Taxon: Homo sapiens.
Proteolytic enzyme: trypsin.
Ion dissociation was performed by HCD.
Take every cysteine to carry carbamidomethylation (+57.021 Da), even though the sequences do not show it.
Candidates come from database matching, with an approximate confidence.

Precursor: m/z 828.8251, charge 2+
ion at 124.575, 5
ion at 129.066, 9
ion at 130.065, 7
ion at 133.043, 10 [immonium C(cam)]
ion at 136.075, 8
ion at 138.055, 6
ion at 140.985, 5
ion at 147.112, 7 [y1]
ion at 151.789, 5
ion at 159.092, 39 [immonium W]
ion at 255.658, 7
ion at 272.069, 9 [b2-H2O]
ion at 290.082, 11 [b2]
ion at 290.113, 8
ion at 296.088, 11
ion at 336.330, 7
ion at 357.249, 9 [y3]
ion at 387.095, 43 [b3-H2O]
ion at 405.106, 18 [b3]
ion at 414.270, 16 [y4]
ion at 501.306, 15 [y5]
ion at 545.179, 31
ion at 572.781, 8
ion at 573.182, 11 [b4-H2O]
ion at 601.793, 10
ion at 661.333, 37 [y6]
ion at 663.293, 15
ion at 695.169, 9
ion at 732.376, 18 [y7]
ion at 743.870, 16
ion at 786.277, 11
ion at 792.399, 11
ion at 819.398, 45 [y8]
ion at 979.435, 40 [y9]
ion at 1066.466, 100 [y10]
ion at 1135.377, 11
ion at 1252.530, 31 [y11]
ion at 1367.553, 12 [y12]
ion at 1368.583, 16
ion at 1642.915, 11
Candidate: ECDWSCSACSGPLK, probability 99%
Elemental formula: C66H101N19O25S3
Theoretical neutral mass: 1655.6378 Da
Matched intensity: 67%
Bond coverage: 11 of 13
Species: Homo sapiens